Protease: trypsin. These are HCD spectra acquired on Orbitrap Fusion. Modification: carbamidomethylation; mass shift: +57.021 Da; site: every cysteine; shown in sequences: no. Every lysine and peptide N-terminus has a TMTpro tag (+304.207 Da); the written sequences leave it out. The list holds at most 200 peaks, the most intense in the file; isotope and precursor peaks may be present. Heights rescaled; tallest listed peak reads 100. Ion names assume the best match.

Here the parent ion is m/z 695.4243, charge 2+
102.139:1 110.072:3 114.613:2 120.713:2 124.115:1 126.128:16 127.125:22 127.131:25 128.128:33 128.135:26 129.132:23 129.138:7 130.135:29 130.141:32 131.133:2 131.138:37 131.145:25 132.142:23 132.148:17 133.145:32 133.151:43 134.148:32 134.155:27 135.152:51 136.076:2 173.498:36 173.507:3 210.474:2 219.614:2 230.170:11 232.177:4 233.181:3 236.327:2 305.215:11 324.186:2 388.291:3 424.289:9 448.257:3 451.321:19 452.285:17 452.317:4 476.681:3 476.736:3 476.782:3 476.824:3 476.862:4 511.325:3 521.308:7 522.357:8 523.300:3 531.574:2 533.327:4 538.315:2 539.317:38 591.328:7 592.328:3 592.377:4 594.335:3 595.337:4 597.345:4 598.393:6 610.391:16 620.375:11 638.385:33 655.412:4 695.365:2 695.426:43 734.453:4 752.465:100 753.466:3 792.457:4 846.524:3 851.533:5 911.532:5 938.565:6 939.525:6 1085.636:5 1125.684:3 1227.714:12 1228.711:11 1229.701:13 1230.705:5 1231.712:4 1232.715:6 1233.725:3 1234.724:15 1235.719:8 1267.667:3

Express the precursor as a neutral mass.
1388.834 Da, i.e. (m/z − 1.00728) × 2.

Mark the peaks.
451.321: y1+ +K, 598.393: y2+ +F, 655.412: y3+ +G, 752.465: y4+ +P, 851.533: y5+ +V, 938.565: y6+ +S, 452.285: b1+ +F, 539.317: b2+ +S, 638.385: b3+ +V, 792.457: b5+ +PG, 939.525: b6+ +F, 734.453: y4-H2O+, 521.308: b2-H2O+, 620.375: b3-H2O+, 424.289: a1+, 511.325: a2+, 610.391: a3+, 911.532: a6+, 695.426: prec++, 305.215: whole tag, 126.128: reporter, 127.125: reporter, 127.131: reporter, 128.128: reporter, 128.135: reporter, 129.132: reporter, 129.138: reporter, 130.135: reporter, 130.141: reporter, 131.133: reporter, 131.138: reporter, 131.145: reporter, 132.142: reporter, 132.148: reporter, 133.145: reporter, 133.151: reporter, 134.148: reporter, 134.155: reporter, 135.152: reporter, 753.466: y4+ isotope

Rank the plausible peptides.
FSVPGFK (99%)

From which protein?
AHNAK nucleoprotein (Ahnak, E9Q616), residues 756 to 762.

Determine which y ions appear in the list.
y1, y2, y3, y4, y5 and y6.